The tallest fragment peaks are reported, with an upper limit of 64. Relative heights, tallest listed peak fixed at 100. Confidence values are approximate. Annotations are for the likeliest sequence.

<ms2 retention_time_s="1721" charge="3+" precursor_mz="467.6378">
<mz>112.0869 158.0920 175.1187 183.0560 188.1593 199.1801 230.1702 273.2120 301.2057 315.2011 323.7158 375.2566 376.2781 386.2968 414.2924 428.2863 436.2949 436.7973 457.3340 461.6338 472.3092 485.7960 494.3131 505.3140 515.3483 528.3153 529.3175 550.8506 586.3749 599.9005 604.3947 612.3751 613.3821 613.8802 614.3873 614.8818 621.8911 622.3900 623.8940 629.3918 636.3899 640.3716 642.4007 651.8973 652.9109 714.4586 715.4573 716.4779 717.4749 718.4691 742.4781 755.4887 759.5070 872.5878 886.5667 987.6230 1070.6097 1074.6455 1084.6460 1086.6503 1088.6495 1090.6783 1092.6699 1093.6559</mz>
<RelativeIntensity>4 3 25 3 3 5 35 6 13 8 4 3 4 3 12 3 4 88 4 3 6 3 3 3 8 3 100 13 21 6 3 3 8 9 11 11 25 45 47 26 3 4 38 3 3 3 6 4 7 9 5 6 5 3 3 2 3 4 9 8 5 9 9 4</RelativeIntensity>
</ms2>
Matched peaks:
b3	529.3175
y5++	436.7973
b4	642.4007
cleaved tag	230.1702
y3-NH3	629.3918
y1	175.1187
b1	301.2057
y7++	550.8506
b2	414.2924
y2-NH3	515.3483
y3-NH3++	315.2011
b5	755.4887
a1	273.2120
int(NK[TMT6plex])	472.3092
y4-NH3	742.4781
y4	759.5070
Imm-R-NH3	112.0869
y3++	323.7158
y6++	494.3131
y5-NH3++	428.2863
parent-H2O+++	461.6338
y5	872.5878
y6-NH3++	485.7960
a2	386.2968
y1-NH3	158.0920
y6	987.6230
First choice: [TMT6plex]-ALDLINK[TMT6plex]R
Est. probability: 0.99
Alternative assignments: none close
Modified residues: a TMT 6/10/11-plex tag on the N-terminus and a TMT 6/10/11-plex tag on K7
Molecular formula: C57[13C]8H115N15[15N]2O16
Theoretical neutral mass: 1399.8917 Da
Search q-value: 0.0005
Protein match: Histidine-rich glycoprotein (HRG, P04196)
Residues: 34-41

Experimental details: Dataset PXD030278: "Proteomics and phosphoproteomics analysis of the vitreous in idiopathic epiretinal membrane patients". Species of origin: Homo sapiens. Experimental condition: material: vitreous humor. The protease here was trypsin. Precursors were fragmented using HCD; instrument: Orbitrap Exploris 480.